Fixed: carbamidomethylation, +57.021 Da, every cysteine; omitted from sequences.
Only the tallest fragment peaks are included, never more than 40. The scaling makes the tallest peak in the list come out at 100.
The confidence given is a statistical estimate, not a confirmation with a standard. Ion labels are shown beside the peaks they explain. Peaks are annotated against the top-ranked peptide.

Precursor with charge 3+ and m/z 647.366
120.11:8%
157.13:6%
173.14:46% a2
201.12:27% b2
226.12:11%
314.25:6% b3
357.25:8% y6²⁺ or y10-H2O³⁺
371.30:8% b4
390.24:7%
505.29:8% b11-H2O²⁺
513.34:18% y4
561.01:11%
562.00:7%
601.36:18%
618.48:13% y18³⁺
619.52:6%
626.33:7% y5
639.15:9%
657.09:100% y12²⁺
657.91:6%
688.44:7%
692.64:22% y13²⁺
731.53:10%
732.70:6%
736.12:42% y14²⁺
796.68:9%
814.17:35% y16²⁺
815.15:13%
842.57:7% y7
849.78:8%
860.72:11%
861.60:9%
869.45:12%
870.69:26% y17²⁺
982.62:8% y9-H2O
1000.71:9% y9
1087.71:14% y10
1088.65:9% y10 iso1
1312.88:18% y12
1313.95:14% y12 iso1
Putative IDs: {"SLLGVSAPQSSAESLPLRK": "secure, 99%"}
Theoretical neutral mass: 1939.0738 Da | Bond coverage: 12 of 18 | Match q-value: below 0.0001 | From protein: Uncharacterized protein (TGRH88_080330, A0A7J6K5X0) | Protein positions: 1087-1105 | Organism: Toxoplasma gondii | Observed mass: 1939.076 Da | Order taken from the database: P8-Q9, S11-A12, E13-S14, P16-K19

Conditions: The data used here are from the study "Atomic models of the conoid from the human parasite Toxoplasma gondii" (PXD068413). The sample was sourced from Toxoplasma gondii. Proteolytic enzyme: trypsin. These spectra were measured on Orbitrap Eclipse. Fragments were measured at unit resolution, so match them within 0.5 m/z.